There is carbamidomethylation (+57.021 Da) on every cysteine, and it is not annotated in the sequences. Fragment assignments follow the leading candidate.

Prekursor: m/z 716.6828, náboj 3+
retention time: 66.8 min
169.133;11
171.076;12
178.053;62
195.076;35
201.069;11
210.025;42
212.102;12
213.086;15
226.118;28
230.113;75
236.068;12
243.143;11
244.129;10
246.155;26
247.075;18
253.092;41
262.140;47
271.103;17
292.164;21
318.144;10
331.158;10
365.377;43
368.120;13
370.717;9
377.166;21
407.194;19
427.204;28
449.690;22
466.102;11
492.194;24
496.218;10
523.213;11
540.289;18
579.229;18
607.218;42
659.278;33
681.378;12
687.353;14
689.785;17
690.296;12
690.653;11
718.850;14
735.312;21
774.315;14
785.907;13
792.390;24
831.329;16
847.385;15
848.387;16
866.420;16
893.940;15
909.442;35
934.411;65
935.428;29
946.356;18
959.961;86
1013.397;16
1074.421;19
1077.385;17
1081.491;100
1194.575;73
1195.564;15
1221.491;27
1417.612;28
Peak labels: y2 +HD 271.103; y3 +R 427.204; y4 +I 540.289; y5 +F 687.353; y6 +C 847.385; y7 +S 934.411; y8 +F 1081.491; y9 +L 1194.575; y11 2+ +NK 718.850; y12 2+ +F 792.390; y14 2+ +SF 909.442; y15 2+ +T 959.961; b2 +TQ 230.113; b3 +T 331.158; y2-H2O 253.092; b2-H2O 212.102; b2-NH3 213.086; internal-NK 243.143; internal-SFFN 496.218; y6 M+1 848.387
Peptide matches:
#1 TQTSFFNKLFSCFIRHD (prob. 0.99)
Molecular formula: C98H142N26O27S; Calculated mass: 2147.0258 Da; Mass error: +0.3 ppm; Explained intensity: 42%; Backbone bonds with an ion: 12 of 16; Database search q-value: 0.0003

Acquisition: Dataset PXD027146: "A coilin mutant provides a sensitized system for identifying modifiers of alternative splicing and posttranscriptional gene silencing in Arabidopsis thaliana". The sample is from Arabidopsis thaliana. Recorded for this sample: strain: Col-0; material: seedlings; time: 2 weeks old. Enzyme: trypsin. MS instrument: Q Exactive | fragmentation: HCD.